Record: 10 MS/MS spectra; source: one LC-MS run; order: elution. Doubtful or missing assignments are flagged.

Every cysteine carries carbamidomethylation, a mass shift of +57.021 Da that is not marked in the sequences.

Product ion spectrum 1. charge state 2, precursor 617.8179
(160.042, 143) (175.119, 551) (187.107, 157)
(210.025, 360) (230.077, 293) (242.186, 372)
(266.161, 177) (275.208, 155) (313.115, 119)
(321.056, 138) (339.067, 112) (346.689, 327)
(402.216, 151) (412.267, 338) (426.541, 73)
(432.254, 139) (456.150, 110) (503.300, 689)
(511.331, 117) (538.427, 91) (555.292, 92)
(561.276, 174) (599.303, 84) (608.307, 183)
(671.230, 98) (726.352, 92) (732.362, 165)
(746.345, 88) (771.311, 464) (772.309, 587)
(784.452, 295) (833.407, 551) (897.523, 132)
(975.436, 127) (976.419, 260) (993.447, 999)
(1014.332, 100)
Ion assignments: 242.186 (b2) | 402.216 (b3) | 503.300 (y4) | 561.276 (y9++) | 599.303 (b5-H2O) | 732.362 (y6) | 833.407 (y7) | 975.436 (b8) | 976.419 (y8-NH3) | 993.447 (y8)
Proposed peptide: LKCTNN(deam)GWIK (confidence 0.98)
Modifications: deamidation on N6
Calculated monoisotopic mass: 1233.6176 Da

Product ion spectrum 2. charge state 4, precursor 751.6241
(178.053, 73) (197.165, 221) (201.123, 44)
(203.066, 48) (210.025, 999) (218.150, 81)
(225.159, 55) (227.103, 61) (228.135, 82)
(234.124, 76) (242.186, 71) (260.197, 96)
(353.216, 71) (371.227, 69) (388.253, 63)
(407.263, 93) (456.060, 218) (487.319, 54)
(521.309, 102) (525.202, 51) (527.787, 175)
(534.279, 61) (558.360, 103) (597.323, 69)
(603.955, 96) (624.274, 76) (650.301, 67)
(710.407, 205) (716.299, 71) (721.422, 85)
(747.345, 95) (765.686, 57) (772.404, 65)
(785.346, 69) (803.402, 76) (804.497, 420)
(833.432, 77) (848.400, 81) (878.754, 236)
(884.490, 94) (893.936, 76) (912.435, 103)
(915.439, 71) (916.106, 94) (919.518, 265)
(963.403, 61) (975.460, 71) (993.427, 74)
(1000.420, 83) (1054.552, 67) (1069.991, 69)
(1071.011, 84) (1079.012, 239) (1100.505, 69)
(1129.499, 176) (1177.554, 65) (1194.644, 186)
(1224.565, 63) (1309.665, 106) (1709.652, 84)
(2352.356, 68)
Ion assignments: 225.159 (b2-NH3) | 242.186 (b2) | 260.197 (y2) | 353.216 (b3-H2O) | 371.227 (b3) | 407.263 (y3) | 521.309 (y4) | 597.323 (b5) | 603.955 (b16+++) | 710.407 (b6) | 804.497 (y7) | 915.439 (b25+++) | 919.518 (y8) | 1079.012 (y20++) | 1100.505 (b20++) | 1194.644 (y11) | 1309.665 (y12)
Proposed peptide: KIEPELHGSNEVHSHDSSTN(deam)GLINFIK (confidence 0.90)
Modifications: deamidation on N20
Calculated monoisotopic mass: 3002.4734 Da

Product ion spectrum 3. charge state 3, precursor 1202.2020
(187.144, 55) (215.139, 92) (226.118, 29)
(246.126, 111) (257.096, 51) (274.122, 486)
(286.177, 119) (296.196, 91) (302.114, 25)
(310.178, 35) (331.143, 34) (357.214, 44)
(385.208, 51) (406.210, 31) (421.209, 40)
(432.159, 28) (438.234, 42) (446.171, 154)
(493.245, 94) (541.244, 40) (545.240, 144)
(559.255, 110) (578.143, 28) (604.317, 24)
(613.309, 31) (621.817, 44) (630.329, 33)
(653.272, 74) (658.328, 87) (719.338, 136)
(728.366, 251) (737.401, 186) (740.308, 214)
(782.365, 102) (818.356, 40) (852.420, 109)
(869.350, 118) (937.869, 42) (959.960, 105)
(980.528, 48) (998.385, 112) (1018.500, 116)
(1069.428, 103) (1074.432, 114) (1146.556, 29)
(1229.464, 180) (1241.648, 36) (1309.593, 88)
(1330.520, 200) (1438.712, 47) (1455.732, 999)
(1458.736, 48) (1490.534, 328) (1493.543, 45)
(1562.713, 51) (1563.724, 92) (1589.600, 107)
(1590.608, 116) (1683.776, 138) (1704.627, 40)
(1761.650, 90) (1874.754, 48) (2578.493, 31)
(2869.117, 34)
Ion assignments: 385.208 (internal LGDV) | 406.210 (y3) | 493.245 (y4) | 545.240 (b4) | 653.272 (y5) | 740.308 (y6) | 869.350 (y7) | 937.869 (y16++) | 998.385 (y8) | 1069.428 (y9) | 1229.464 (y10) | 1330.520 (y11) | 1490.534 (y12) | 1589.600 (y13) | 1590.608 (y13 isotope) | 1704.627 (y14) | 1761.650 (y15) | 1874.754 (y16)
Proposed peptide: FYHPQREGGTLSRLSLGDVCTCAEESCSMQK isolated at M+1 (confidence 0.55); or FYHPQ(deam)REGGTLSRLSLGDVCTCAEESCSMQK (confidence 0.40)

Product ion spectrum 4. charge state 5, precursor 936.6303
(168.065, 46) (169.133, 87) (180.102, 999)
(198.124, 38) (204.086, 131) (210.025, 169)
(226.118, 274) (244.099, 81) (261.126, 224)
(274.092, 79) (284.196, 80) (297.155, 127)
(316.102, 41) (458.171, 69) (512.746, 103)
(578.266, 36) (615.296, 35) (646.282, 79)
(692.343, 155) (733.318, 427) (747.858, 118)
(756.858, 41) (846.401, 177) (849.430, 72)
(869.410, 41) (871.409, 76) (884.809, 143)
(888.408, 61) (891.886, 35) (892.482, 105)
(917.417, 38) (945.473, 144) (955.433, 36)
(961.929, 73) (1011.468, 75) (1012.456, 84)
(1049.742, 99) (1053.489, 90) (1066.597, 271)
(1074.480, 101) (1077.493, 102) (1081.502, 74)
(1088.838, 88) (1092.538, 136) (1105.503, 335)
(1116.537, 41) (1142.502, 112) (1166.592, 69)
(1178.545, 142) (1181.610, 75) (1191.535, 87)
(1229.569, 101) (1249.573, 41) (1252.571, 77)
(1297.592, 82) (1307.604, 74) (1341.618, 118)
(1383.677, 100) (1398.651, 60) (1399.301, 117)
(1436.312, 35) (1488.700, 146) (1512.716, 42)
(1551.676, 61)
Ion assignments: 261.126 (b2) | 297.155 (internal PQA) | 458.171 (internal PCAE) | 615.296 (y10++) | 646.282 (internal PQASFD) | 692.343 (y12++) | 733.318 (y6) | 747.858 (y13-H2O++) | 756.858 (y13++) | 846.401 (y7) | 869.410 (y15-H2O++) | 945.473 (y8) | 1092.538 (y9) | 1142.502 (y19++) | 1297.592 (y22-NH3++) | 1383.677 (y12) | 1512.716 (y13)
Proposed peptide: IM(ox)PQASFDQLHMVSETVHDVLHACCKDEPGHFVLPCAEEK isolated at M+1 (confidence 0.50)

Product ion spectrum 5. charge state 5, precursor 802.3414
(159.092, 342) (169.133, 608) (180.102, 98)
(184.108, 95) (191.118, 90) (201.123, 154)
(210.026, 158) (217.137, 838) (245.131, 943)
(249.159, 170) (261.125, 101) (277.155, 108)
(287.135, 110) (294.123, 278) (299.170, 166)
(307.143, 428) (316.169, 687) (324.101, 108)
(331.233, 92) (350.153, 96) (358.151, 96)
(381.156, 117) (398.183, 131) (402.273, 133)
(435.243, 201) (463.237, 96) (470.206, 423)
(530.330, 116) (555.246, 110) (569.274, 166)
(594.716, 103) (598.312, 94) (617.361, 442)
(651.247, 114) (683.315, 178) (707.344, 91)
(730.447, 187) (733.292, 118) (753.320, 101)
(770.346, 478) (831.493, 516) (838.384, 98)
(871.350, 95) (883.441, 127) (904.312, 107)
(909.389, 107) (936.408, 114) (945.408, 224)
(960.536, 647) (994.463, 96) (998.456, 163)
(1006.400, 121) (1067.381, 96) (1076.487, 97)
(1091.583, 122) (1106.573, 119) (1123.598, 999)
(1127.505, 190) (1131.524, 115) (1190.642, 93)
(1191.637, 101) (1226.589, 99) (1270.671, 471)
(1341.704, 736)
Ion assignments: 159.092 (immonium W) | 184.108 (a2) | 307.143 (y2) | 381.156 (b3-NH3) | 398.183 (b3) | 470.206 (y3) | 555.246 (y9-H2O++) | 569.274 (y4) | 594.716 (b9++) | 651.247 (b10++) | 683.315 (y5) | 753.320 (y6-NH3) | 770.346 (y6) | 883.441 (y7) | 909.389 (y15++) | 936.408 (y16-NH3++) | 994.463 (y17++) | 998.456 (y8) | 1127.505 (y9) | 1226.589 (y10)
Proposed peptide: NPWSCDCHMLYLYDYVAEHGHMVEDLSNVYCK isolated at M+2 (confidence 0.85)
Modifications: only the fixed ones
Calculated monoisotopic mass: 4004.6725 Da

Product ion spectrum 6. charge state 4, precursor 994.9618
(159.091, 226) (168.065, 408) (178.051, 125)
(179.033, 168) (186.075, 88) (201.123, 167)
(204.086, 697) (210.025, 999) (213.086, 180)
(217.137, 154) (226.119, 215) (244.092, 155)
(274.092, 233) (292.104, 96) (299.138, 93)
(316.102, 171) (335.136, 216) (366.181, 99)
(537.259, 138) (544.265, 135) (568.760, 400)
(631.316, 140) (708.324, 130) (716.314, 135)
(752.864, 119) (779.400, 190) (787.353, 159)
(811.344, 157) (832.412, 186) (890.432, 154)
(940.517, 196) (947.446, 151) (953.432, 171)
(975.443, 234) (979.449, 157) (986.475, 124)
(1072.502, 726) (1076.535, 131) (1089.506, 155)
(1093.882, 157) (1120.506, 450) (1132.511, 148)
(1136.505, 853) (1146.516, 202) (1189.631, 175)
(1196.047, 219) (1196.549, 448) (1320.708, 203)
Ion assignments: 568.760 (y10++) | 716.314 (b6) | 787.353 (b7) | 811.344 (y7) | 1072.502 (y10-CH4SO) | 1136.505 (y10) | 1146.516 (b20++) | 1196.047 (b21++) | 1196.549 (b21++ isotope)
Proposed peptide: VDKEDEAFQESNLMHSINGFVYGNLPDLSM(ox)CVGNK isolated at M+3 (confidence 0.55)

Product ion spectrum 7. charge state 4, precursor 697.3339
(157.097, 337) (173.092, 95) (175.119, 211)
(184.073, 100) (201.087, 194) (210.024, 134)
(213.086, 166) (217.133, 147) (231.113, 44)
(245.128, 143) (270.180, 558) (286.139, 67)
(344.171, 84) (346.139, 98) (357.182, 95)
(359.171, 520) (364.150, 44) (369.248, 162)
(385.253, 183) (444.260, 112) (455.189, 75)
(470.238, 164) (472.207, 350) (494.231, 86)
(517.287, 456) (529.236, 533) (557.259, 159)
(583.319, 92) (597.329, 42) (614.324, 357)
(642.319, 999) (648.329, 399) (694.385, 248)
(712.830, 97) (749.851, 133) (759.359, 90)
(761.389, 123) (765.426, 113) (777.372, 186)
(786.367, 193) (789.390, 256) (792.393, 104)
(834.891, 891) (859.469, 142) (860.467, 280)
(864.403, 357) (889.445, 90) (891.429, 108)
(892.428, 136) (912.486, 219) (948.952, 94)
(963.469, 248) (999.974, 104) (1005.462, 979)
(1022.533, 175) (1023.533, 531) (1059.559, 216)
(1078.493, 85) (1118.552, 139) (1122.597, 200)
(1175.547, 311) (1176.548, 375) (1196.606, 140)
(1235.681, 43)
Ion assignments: -
Proposed peptide: none found

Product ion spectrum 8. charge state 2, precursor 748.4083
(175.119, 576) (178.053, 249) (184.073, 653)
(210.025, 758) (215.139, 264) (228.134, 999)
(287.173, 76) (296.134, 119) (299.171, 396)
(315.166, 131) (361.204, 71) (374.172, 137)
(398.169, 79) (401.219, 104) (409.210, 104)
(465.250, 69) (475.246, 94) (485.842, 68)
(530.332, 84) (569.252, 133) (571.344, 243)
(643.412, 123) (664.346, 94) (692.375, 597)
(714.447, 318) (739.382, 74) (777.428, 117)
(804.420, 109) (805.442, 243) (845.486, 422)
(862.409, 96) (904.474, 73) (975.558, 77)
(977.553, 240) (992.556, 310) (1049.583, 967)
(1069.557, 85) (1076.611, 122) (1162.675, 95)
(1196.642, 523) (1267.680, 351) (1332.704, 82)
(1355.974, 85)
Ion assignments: 175.119 (y1) | 228.134 (b2) | 299.171 (b3) | 530.332 (y4) | 643.412 (y5) | 714.447 (y6) | 845.486 (y7) | 992.556 (y8) | 1049.583 (y9) | 1196.642 (y10) | 1267.680 (y11)
Proposed peptide: LNAFGFMALELLR isolated at M+1 (confidence 0.99)
Modifications: none
Calculated monoisotopic mass: 1493.8065 Da

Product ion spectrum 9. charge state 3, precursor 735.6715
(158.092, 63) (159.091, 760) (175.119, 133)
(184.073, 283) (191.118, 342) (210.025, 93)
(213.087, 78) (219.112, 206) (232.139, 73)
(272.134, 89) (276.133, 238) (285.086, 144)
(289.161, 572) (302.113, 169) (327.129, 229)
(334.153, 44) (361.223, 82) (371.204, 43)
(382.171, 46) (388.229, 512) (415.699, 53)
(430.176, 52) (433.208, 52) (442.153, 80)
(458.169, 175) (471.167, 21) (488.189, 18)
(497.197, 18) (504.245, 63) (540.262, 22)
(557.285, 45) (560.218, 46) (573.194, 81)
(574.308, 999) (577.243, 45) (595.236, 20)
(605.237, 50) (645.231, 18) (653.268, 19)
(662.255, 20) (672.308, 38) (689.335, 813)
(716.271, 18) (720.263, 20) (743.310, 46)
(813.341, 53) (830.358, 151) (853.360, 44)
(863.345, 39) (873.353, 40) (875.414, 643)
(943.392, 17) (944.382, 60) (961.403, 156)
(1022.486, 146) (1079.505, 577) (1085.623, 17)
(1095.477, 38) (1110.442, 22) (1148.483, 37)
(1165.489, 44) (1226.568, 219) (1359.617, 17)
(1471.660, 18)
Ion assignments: 158.092 (y1-NH3) | 159.091 (immonium W) | 175.119 (y1) | 191.118 (a2) | 213.087 (internal DP) | 219.112 (b2) | 232.139 (y2) | 272.134 (y3-NH3) | 276.133 (b3) | 289.161 (y3) | 302.113 (internal WD) | 327.129 (internal PDN) | 334.153 (internal FW) | 371.204 (b4-H2O) | 388.229 (y4) | 433.208 (internal FGID) | 442.153 (internal DPDN) | 488.189 (internal WDW) | 504.245 (b5) | 557.285 (y5-NH3) | 574.308 (y5) | 672.308 (y6-NH3) | 689.335 (y6) | 813.341 (b8-NH3) | 830.358 (b8) | 875.414 (y7) | 1022.486 (y8) | 1079.505 (y9) | 1226.568 (y10)
Proposed peptide: AFGIDPDNM(ox)FGFWDWVGGR isolated at M+2 (confidence 0.90)
Modifications: oxidation on M9
Calculated monoisotopic mass: 2201.9629 Da

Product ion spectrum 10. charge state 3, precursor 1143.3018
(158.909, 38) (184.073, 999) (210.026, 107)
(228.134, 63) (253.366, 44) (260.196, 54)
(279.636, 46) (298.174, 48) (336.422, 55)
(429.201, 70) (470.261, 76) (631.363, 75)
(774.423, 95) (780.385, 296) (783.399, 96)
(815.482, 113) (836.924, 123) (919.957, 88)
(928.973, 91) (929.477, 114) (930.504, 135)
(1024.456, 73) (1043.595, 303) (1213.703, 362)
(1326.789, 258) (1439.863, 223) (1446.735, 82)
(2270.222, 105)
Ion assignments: 228.134 (b2) | 260.196 (y2) | 631.363 (y5) | 780.385 (b13++) | 783.399 (b7) | 815.482 (y7) | 836.924 (b14++) | 928.973 (b16-H2O++) | 929.477 (b16-NH3++) | 930.504 (y8) | 1043.595 (y9) | 1213.703 (y11) | 1326.789 (y12) | 1439.863 (y13)
Proposed peptide: LNQELNAINKEYELTTIIIAVIDAIEELIK isolated at M+1 (confidence 0.90)
Modifications: none
Calculated monoisotopic mass: 3425.8909 Da

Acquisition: In terms of species, the sample is from Salmo salar. Sample details: material: blood plasma. The protease used was trypsin. MS/MS acquired on Q Exactive.